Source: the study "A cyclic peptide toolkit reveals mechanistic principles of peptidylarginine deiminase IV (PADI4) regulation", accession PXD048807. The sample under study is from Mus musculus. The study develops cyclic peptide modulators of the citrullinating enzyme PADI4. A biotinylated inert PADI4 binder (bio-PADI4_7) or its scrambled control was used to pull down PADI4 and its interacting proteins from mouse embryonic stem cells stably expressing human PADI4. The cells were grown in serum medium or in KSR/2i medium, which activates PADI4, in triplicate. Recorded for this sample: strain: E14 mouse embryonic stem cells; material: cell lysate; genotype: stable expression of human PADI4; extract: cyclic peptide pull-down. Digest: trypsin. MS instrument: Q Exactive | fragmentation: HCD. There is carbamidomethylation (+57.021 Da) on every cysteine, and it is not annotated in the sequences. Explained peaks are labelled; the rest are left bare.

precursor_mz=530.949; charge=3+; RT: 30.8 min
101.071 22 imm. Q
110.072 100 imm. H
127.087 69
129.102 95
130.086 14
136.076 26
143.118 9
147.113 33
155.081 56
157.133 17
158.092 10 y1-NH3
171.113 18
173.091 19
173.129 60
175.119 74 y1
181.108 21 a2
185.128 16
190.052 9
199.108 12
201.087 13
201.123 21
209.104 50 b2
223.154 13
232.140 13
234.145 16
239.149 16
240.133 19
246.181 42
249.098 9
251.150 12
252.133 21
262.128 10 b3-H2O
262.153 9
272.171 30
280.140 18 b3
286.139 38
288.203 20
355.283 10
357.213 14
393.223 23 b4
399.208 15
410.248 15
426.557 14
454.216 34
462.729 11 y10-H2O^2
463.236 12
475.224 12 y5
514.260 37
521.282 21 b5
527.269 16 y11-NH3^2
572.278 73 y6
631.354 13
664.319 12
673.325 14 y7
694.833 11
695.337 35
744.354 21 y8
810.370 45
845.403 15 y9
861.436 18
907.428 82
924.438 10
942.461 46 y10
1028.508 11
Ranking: {"HAALQKPTATPGGAN(deam)R": "fairly high, 95%"}
Modifications: deamidation on N15
Chemical formula: C67H111N23O22
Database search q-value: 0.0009
Precursor neutral mass: 1589.825 Da
Residues whose order the peaks leave open: H1-A2, G12-N15